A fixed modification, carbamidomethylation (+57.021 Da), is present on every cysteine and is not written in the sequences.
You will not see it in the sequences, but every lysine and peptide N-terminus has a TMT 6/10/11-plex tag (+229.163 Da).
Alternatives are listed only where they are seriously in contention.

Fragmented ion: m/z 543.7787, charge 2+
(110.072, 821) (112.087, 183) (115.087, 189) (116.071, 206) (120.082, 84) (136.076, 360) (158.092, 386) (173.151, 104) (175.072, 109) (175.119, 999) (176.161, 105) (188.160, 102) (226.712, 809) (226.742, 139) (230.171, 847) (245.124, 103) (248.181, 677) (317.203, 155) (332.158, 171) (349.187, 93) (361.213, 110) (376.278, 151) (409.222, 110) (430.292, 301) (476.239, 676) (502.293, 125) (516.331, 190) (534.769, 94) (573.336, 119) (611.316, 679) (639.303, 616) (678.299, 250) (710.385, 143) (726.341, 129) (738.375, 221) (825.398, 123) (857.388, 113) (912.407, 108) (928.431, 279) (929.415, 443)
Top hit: MDYVSSR
Confidence: near certain
PTMs: only the fixed ones
Elemental formula: C43[13C]4H76N11[15N]O15S
Calculated mass: 1085.5378 Da
Error: +4.6 ppm
Bonds covered: 6 of 6
Observed mass: 1085.543 Da
Residues the ladder does not order: none
Assigned peaks: y1 (175.119), y3 (349.187), y5 (611.316), y6 (726.341), b1 (361.213), b2 (476.239), b3 (639.303), b4 (738.375), b5 (825.398), y1-17 (158.092), y2-17 (245.124), y3-17 (332.158), a4 (710.385), parent-18(2+) (534.769), int. SS (175.072), imm(R-17) (112.087), imm(Y) (136.076), intact tag (230.171)

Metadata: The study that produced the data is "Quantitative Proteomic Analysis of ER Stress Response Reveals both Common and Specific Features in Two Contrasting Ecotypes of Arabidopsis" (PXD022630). The sample was prepared from Arabidopsis thaliana. Recorded for this sample: material: whole seedlings. The proteins were cleaved with trypsin. Setup: Q Exactive, HCD.